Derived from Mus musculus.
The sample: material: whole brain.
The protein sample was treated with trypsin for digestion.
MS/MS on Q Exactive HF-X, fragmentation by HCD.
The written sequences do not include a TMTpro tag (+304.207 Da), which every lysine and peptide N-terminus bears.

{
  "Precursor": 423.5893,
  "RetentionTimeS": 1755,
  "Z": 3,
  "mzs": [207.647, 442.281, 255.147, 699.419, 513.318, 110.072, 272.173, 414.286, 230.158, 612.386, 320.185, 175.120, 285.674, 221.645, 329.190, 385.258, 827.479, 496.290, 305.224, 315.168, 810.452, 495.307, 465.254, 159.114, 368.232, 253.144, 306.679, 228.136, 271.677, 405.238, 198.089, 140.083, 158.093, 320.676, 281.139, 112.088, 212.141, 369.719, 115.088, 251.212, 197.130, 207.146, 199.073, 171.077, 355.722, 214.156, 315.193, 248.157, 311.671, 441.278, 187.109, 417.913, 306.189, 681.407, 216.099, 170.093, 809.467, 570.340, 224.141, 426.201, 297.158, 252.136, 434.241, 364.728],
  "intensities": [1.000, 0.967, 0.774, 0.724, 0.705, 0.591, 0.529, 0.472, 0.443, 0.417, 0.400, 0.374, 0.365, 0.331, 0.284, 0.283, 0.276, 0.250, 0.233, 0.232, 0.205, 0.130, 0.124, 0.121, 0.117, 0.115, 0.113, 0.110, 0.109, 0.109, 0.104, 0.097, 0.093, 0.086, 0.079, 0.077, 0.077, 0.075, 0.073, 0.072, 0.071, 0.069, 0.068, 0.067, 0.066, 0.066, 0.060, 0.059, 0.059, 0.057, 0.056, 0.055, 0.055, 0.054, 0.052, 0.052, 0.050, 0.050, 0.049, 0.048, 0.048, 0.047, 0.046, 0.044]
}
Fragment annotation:
| m/z | ion |
|---|---|
| 175.120 | y1 +R |
| 272.173 | y2 +P |
| 385.258 | y3 +L |
| 513.318 | y4 +Q |
| 612.386 | y5 +V |
| 699.419 | y6 +S |
| 827.479 | y7 +Q |
| 570.340 | b2 +HQ |
| 285.674 | b2++ |
| 329.190 | b3++ +S |
| 158.093 | y1-NH3 |
| 255.147 | y2-NH3 |
| 368.232 | y3-NH3 |
| 495.307 | y4-H2O |
| 496.290 | y4-NH3 |
| 681.407 | y6-H2O |
| 809.467 | y7-H2O |
| 810.452 | y7-NH3 |
| 405.238 | y7-H2O++ |
| 320.185 | b3-H2O++ |
| 320.676 | b3-NH3++ |
| 369.719 | b4-H2O++ |
| 434.241 | b5-NH3++ |
| 417.913 | prec-NH3+++ |
| 159.114 | int SV-CO |
| 187.109 | int SV |
| 198.089 | int QS-H2O |
| 216.099 | int QS |
| 228.136 | int VQ |
| 297.158 | int QSV-H2O |
| 315.168 | int QSV |
| 110.072 | Imm-H |
| 112.088 | Imm-R-NH3 |
Proposed sequence: HQSVQLPR
Certainty: 0.99
Mods: only the fixed ones; Elemental formula: C49[13C]7H94N16[15N]2O15; Monoisotopic mass: 1267.7322 Da; Share of listed intensity explained: 60%; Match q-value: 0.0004; Source protein: Polypyrimidine tract-binding protein 1 (Ptbp1, P17225); Location: 435-442; Protein's organism: Mus musculus; Observed mass: 1267.746 Da; Order not fixed by the main ion series: none